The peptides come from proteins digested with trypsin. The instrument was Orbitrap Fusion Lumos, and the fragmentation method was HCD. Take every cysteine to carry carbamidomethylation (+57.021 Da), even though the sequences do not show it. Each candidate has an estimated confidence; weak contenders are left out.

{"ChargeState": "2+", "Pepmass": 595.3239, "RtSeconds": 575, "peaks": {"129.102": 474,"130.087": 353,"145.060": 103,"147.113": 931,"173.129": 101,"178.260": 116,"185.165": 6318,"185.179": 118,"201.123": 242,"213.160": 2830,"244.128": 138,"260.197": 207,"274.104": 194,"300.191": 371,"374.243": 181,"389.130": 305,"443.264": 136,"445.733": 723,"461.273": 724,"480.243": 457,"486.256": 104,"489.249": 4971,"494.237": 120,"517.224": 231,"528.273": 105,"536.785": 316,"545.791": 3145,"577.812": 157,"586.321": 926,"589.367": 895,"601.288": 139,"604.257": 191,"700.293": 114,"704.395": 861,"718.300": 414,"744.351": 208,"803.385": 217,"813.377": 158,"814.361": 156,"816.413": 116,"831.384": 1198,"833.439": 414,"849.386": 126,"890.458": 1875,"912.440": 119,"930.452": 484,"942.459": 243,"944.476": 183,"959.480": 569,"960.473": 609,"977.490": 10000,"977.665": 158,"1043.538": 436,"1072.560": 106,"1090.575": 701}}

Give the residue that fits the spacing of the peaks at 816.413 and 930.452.
Observed 114.039, residue mass 114.043, matched to asparagine (N).

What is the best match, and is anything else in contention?
VLSGEDKSNIK (high)

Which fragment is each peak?
129.102 y1-H2O | 130.087 y1-NH3 | 145.060 int SG | 147.113 y1 | 173.129 int LS-CO | 185.165 a2 | 201.123 int LS | 213.160 b2 | 244.128 int DK | 260.197 y2 | 274.104 int SGE | 300.191 b3 | 374.243 y3 | 389.130 int SGED | 443.264 y4-H2O | 445.733 y8(2+) | 461.273 y4 | 480.243 y9-H2O(2+) | 486.256 b5 | 489.249 y9(2+) | 536.785 y10-H2O(2+) | 545.791 y10(2+) | 586.321 prec-H2O(2+) | 589.367 y5 | 601.288 b6 | 704.395 y6 | 816.413 b8 | 833.439 y7 | 890.458 y8 | 912.440 b9-H2O | 930.452 b9 | 959.480 y9-H2O | 960.473 y9-NH3 | 977.490 y9 | 1043.538 b10 | 1072.560 y10-H2O | 1090.575 y10

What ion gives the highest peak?
mz=977.490; ion=y9; description=the last 9 residues (SGEDKSNIK), charge 1+

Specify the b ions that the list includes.
b2, b3, b5, b6, b8, b9 and b10.